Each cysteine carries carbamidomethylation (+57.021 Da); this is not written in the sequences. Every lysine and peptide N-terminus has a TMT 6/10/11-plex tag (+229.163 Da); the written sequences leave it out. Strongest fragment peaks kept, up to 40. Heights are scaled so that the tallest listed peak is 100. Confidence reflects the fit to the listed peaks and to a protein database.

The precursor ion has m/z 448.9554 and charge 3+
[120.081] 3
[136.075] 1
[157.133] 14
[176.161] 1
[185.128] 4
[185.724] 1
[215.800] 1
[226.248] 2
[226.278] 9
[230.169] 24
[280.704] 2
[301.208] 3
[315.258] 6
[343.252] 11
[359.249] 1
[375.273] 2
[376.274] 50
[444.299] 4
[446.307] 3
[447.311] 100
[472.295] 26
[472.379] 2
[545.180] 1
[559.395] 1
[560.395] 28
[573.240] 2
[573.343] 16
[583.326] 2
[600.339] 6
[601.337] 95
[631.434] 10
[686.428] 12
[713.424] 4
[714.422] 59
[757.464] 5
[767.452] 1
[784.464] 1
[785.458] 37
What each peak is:
376.274 y1
447.311 y2
560.395 y3
280.704 y3^2+
631.434 y4
343.252 b1
472.295 b2
601.337 b3
714.422 b4
785.458 b5
359.249 y1-NH3
583.326 b3-H2O
767.452 b5-H2O
315.258 a1
444.299 a2
573.343 a3
686.428 a4
757.464 a5
157.133 LA-CO internal
185.128 LA internal
230.169 tag ion
Proposed sequence: IEELALAK (65%) / IEELAIAK (35%)
I/L variants: identical fragment masses.
Neutral mass: 1343.844 Da

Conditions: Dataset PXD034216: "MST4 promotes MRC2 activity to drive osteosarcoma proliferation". The specimen is from Homo sapiens. Recorded for this sample: strain: SaOS-2; material: osteosarcoma cells; tmt mix: MST4 overexpression and empty vector control, three replicates each. The digestion used trypsin. Tandem mass spectra were obtained on Orbitrap Fusion by means of HCD fragmentation.